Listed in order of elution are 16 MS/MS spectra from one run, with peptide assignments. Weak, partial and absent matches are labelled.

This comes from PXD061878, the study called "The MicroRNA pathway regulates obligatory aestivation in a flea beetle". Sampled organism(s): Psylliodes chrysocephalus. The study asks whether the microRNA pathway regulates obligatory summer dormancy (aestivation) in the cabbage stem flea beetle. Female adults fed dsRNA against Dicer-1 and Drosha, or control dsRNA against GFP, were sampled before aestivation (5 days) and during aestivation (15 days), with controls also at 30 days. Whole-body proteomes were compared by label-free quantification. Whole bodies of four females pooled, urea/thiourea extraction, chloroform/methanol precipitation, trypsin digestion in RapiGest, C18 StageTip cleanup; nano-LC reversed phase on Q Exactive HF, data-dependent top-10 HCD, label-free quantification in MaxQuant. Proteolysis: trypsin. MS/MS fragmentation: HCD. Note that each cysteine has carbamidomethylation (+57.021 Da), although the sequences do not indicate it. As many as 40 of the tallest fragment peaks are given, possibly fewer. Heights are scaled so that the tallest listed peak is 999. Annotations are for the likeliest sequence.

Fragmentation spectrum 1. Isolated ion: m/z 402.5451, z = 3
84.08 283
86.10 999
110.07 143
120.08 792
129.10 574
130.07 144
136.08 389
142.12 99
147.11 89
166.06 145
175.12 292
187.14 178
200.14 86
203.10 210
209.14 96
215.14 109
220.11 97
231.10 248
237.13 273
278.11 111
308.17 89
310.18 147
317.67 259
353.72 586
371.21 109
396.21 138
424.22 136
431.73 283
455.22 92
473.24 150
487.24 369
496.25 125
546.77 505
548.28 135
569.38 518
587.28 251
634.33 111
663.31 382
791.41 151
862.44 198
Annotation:
175.12,y1
548.28,y4
663.31,y5
791.41,y6
396.21,y6²⁺
862.44,y7
431.73,y7²⁺
496.25,y8²⁺
546.77,y9²⁺
215.14,b2
487.24,y8-H2O²⁺
187.14,a2
84.08,Imm-K-NH3
86.10,Imm-L/I
Candidates:
1. ITEAKDELMR | 99%
Theoretical neutral mass: 1204.6122 Da | Cleavages seen: 7 of 9

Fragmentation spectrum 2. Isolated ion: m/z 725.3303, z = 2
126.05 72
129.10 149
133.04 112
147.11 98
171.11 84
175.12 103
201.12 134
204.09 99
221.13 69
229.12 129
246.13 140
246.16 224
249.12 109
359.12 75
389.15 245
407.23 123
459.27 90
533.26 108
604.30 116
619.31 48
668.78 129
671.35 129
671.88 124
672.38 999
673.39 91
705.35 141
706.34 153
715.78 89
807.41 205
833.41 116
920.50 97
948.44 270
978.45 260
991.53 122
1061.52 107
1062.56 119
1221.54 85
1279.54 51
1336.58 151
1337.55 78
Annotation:
175.12,y1
246.16,y2
533.26,y5
604.30,y6
705.35,y7
833.41,y8
948.44,y9
1061.52,y10
1221.54,y11
229.12,b2
389.15,b3
201.12,a2
133.04,Imm-C(cam)
Candidates:
1. VECLDQTAATDAR | 90%
Theoretical neutral mass: 1448.6566 Da | Cleavages seen: 9 of 12

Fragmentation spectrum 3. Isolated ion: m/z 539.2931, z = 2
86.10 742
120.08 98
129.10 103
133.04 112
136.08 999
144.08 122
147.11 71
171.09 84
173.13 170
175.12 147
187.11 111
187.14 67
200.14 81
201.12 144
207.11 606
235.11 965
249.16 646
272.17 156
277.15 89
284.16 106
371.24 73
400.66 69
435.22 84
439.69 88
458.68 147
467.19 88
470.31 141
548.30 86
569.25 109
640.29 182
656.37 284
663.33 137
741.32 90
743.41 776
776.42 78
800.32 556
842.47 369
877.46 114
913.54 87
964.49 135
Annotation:
147.11,y1
435.22,y4
548.30,y5
663.33,y6
776.42,y7
877.46,y8
964.49,y9
201.12,b2
129.10,y1-H2O
284.16,b3-H2O
173.13,a2
86.10,Imm-L/I
Candidates:
1. ISTLDLSSNK | 99%
Theoretical neutral mass: 1076.5714 Da | Cleavages seen: 7 of 9

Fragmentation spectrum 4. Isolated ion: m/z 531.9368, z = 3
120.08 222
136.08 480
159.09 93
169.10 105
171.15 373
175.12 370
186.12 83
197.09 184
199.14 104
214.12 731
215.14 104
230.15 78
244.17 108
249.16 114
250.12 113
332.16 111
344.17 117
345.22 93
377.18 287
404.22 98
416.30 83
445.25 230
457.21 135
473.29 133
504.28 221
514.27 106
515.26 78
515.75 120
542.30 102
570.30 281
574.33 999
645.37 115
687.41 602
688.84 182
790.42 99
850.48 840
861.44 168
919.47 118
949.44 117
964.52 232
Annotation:
175.12,y1
404.22,y3
645.37,y5
861.44,y7
457.21,b4
570.30,b5
949.44,b8
514.27,y4-H2O
515.26,y4-NH3
542.30,a5
136.08,Imm-Y
Candidates:
1. DRANIYSELQQTR | 99%
Theoretical neutral mass: 1592.7907 Da | Cleavages seen: 6 of 12
Looks chimeric with: VNYITQGLR (2+, m/z 532.30): b2 214.12, y3 345.22, b3 377.18, y4 473.29, y5 574.33, y6 687.41, y7 850.48, y8 964.52

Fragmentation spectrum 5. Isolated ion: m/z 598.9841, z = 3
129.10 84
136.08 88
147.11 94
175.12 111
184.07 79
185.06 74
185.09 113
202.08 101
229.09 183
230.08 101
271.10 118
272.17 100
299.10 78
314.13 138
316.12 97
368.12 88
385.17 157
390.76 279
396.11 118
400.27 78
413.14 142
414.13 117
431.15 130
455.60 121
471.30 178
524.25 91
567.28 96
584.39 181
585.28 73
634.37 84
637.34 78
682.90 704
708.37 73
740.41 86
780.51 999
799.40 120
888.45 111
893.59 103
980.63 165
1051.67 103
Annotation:
175.12,y1
272.17,y2
400.27,y3
471.30,y4
584.39,y5
780.51,y7
390.76,y7²⁺
893.59,y8
980.63,y9
1051.67,y10
634.37,y12²⁺
682.90,y13²⁺
740.41,y14²⁺
229.09,b3
316.12,b4
431.15,b5
299.10,b4-NH3
413.14,b5-H2O
414.13,b5-NH3
184.07,internal-NS-H2O
185.09,internal-PS
202.08,internal-NS
314.13,internal-PSE
385.17,internal-PSEA
585.28,internal-PSEASL
Candidates:
1. GGNSDPSEASLPVIAKPR | 99%
Theoretical neutral mass: 1793.9272 Da | Cleavages seen: 13 of 17

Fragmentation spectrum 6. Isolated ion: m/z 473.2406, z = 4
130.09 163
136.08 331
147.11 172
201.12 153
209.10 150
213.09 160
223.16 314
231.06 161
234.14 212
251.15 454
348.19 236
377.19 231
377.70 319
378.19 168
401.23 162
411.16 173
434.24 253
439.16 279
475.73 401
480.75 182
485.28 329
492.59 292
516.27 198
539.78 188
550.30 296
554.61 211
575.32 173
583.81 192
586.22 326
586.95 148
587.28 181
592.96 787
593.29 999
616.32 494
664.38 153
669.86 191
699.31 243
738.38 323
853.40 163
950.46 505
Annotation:
147.11,y1
234.14,y2
348.19,y3
575.32,y5
738.38,y6
853.40,y7
950.46,y8
475.73,y8²⁺
539.78,y9²⁺
669.86,y11²⁺
492.59,y12³⁺
516.27,y13³⁺
554.61,y14³⁺
592.96,y15³⁺
699.31,b6
130.09,y1-NH3
201.12,a2
209.10,internal-AH
213.09,internal-PD
231.06,internal-DD
439.16,internal-DDAH
136.08,Imm-Y
593.29,y15³⁺ M+1
Candidates:
1. LDDAHFLKPDYNINSK | 99%
Theoretical neutral mass: 1888.9319 Da | Cleavages seen: 14 of 15

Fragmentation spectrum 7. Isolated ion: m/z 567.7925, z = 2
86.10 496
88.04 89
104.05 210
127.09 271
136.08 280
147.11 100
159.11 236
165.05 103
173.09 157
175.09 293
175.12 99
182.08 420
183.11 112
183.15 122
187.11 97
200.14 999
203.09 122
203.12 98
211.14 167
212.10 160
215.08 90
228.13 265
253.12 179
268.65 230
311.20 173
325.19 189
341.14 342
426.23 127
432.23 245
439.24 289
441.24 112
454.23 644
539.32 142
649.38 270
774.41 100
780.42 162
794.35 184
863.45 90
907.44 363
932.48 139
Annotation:
147.11,y1
187.11,b2
341.14,b4-NH3
454.23,b5-NH3
159.11,a2
86.10,Imm-L/I
88.04,Imm-D
104.05,Imm-M
Candidates:
1. SVGNLIADAM[Oxidation]K | 60%
2. none of these | 40%

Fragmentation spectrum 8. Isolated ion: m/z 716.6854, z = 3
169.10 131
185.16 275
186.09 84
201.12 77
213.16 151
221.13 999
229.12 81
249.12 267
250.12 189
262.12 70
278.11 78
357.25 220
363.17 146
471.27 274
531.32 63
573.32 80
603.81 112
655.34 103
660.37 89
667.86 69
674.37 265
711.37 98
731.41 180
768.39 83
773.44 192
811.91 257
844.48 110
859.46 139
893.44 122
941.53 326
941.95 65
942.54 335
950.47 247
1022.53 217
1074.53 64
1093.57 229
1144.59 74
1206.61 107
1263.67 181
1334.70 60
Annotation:
531.32,y4
660.37,y5
731.41,y6
859.46,y7
1022.53,y8
1093.57,y9
1263.67,y11
1334.70,y12
667.86,y12²⁺
711.37,y13²⁺
768.39,y14²⁺
811.91,y15²⁺
893.44,y16²⁺
950.47,y17²⁺
249.12,b2
363.17,b3
941.95,y17-NH3²⁺
221.13,a2
201.12,internal-EV-CO
229.12,internal-EV
250.12,internal-NY-CO
262.12,internal-FN
278.11,internal-NY
Candidates:
1. TFNYSNSAGLAYQAEEVRK | 99%
Theoretical neutral mass: 2147.0283 Da | Cleavages seen: 13 of 18
Looks chimeric with: VIAENQYGQSDPAVTSEPIK (3+, m/z 716.03): b2 213.16, y3 357.25, y5 573.32, b6 655.34, y6 674.37, y7 773.44, y8 844.48, y9 941.53

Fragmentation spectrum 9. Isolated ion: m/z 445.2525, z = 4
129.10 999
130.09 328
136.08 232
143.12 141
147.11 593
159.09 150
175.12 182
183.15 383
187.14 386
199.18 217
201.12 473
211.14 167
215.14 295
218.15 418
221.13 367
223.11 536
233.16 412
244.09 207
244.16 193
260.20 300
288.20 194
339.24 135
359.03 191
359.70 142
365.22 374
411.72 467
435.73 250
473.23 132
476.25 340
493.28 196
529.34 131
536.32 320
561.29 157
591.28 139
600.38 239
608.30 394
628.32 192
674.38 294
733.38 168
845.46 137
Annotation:
147.11,y1
218.15,y2
365.22,y3
493.28,y4
608.30,y5
473.23,b4
733.38,b6
536.32,b9²⁺
129.10,y1-H2O
130.09,y1-NH3
201.12,y2-NH3
476.25,y4-NH3
591.28,y5-NH3
339.24,internal-LKP
Candidates:
1. KQESFLKPLVDQFAK | 99%
Theoretical neutral mass: 1776.9774 Da | Cleavages seen: 8 of 14

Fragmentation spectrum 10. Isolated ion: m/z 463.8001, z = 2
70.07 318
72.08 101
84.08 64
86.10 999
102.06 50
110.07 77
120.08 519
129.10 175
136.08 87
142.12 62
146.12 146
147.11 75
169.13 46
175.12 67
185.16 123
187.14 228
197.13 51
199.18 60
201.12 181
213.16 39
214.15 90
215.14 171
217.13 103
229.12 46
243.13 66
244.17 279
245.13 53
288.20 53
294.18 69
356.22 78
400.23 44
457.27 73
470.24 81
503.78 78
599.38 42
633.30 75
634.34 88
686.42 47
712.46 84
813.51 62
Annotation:
147.11,y1
244.17,y2
599.38,y5
712.46,y6
813.51,y7
215.14,b2
457.27,b4
129.10,y1-H2O
197.13,b2-H2O
187.14,a2
243.13,internal-LE
356.22,internal-LEI
70.07,Imm-P
84.08,Imm-K-NH3
86.10,Imm-L/I
102.06,Imm-E
Candidates:
1. ITLEIIPK | 50%
2. ITLELIPK | 50%
The sequence fits with Ile and with Leu.

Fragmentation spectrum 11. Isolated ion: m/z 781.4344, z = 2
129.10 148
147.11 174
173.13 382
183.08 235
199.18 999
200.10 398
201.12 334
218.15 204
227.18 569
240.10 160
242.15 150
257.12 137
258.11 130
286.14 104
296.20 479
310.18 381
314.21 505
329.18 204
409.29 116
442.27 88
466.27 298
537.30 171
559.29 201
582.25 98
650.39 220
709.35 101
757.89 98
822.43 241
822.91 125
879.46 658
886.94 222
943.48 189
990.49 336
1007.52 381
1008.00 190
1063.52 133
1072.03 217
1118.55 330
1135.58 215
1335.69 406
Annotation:
147.11,y1
310.18,y2
466.27,y4
537.30,y5
650.39,y6
879.46,y9
1007.52,y10
1135.58,y11
1335.69,y13
227.18,b2
314.21,b3
129.10,y1-H2O
990.49,y10-NH3
1118.55,y11-NH3
559.29,y11-H2O²⁺
296.20,b3-H2O
199.18,a2
173.13,internal-IS-CO
201.12,internal-IS
242.15,internal-LQ
257.12,internal-QQ
286.14,internal-GDL
329.18,internal-SLQ
Candidates:
1. IISLQQGGDLAGVYK | 99%
Theoretical neutral mass: 1560.8512 Da | Cleavages seen: 10 of 14

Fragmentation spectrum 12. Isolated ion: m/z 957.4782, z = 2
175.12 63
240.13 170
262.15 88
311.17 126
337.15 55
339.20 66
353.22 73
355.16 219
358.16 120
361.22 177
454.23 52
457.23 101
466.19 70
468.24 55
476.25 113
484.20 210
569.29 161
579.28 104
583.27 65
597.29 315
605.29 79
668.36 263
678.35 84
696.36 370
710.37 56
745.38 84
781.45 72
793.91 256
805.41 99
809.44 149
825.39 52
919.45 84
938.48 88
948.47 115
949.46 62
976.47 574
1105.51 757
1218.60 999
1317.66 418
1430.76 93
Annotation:
175.12,y1
262.15,y2
361.22,y3
476.25,y4
605.29,y5
805.41,y7
919.45,y8
976.47,y9
1105.51,y10
1218.60,y11
1317.66,y12
1430.76,y13
240.13,b2
355.16,b3
484.20,b4
597.29,b5
696.36,b6
809.44,b7
938.48,b8
337.15,b3-H2O
466.19,b4-H2O
579.28,b5-H2O
678.35,b6-H2O
569.29,a5
668.36,a6
781.45,a7
948.47,p-H2O²⁺
358.16,internal-DEL
457.23,internal-DELV
Candidates:
1. [Gln->pyro-Glu]-QKDELVIEGNSLEDVSR | 99%
Theoretical neutral mass: 1912.9378 Da | Cleavages seen: 14 of 16

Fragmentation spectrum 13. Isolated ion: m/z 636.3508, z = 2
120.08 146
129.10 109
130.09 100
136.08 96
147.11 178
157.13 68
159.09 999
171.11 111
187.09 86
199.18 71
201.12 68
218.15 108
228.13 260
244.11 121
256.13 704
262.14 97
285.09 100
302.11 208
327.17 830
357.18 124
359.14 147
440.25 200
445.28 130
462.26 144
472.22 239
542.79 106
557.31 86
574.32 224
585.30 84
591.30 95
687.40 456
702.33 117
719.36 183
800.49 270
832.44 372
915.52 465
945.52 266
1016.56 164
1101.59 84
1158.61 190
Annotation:
147.11,y1
218.15,y2
445.28,y4
574.32,y5
687.40,y6
800.49,y7
915.52,y8
1101.59,y9
1158.61,y10
171.11,b2
472.22,b4
585.30,b5
129.10,y1-H2O
130.09,y1-NH3
201.12,y2-NH3
542.79,y9-NH3²⁺
557.31,a5
228.13,internal-NL
244.11,internal-GW
302.11,internal-WD
359.14,internal-GWD
159.09,Imm-W
Candidates:
1. LGWDIIENLAK | 99%
Theoretical neutral mass: 1270.6921 Da | Cleavages seen: 9 of 10

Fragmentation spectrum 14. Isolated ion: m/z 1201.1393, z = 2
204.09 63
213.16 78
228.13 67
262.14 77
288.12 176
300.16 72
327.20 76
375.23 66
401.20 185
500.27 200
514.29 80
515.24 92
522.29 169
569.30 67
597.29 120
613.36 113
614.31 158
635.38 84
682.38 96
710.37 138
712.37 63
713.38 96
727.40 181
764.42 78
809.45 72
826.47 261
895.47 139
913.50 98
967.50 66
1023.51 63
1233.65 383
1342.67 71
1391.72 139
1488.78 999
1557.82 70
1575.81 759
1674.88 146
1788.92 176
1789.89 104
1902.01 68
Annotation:
262.14,y2
375.23,y3
522.29,y4
635.38,y5
764.42,y6
895.47,y7
1023.51,y8
1233.65,y10
1391.72,y12
1488.78,y13
1575.81,y14
1674.88,y15
1788.92,y16
1902.01,y17
213.16,b2
500.27,b5
613.36,b6
727.40,b7
826.47,b8
913.50,b9
1557.82,y14-H2O
710.37,b7-NH3
809.45,b8-NH3
228.13,internal-LN
288.12,internal-TGE
300.16,internal-GEL
327.20,internal-LNV
401.20,internal-TGEL
712.37,internal-PLQMEI
Candidates:
1. LVTGELNVSPGTPLQMEIFLDK | 99%
Theoretical neutral mass: 2400.2610 Da | Cleavages seen: 15 of 21

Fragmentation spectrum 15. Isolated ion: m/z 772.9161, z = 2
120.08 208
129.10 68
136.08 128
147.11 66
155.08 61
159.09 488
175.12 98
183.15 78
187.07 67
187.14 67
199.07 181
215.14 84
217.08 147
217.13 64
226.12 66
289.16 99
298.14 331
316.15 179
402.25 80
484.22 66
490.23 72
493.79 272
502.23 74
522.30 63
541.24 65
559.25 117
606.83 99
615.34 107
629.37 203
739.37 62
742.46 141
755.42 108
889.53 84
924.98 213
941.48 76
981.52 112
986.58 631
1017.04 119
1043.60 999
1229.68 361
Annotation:
175.12,y1
289.16,y2
402.25,y3
629.37,y5
742.46,y6
889.53,y7
986.58,y8
493.79,y8²⁺
1043.60,y9
522.30,y9²⁺
1229.68,y10
615.34,y10²⁺
217.08,b2
316.15,b3
502.23,b4
559.25,b5
606.83,y10-NH3²⁺
199.07,b2-H2O
298.14,b3-H2O
484.22,b4-H2O
541.24,b5-H2O
155.08,internal-GP
120.08,Imm-F
159.09,Imm-W
Candidates:
1. ESVWGPFLNLLNR | 99%
Theoretical neutral mass: 1543.8147 Da | Cleavages seen: 10 of 12

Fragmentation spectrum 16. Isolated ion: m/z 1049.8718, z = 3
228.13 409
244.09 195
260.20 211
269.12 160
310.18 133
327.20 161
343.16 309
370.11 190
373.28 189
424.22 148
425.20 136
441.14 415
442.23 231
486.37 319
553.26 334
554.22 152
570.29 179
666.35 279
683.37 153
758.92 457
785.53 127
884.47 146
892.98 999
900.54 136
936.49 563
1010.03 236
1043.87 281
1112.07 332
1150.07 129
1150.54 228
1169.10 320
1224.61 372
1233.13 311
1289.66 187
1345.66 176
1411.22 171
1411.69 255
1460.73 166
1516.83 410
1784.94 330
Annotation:
260.20,y2
373.28,y3
486.37,y4
900.54,y8
1516.83,y13
758.92,y13²⁺
1784.94,y16
892.98,y16²⁺
936.49,y17²⁺
1010.03,y18²⁺
1112.07,y20²⁺
1169.10,y21²⁺
1233.13,y22²⁺
1289.66,y23²⁺
228.13,b2
327.20,b3
442.23,b4
570.29,b5
683.37,b6
884.47,y16-NH3²⁺
1224.61,y22-NH3²⁺
310.18,b3-NH3
424.22,b4-H2O
425.20,b4-NH3
553.26,b5-NH3
666.35,b6-NH3
1345.66,b12-H2O
1043.87,p-H2O³⁺
244.09,internal-DQ
269.12,internal-PGN
343.16,internal-VDQ
Candidates:
1. QVVDQIQNGFFSPGNPDEFKDLADILLK | 99%
Theoretical neutral mass: 3146.5924 Da | Cleavages seen: 15 of 27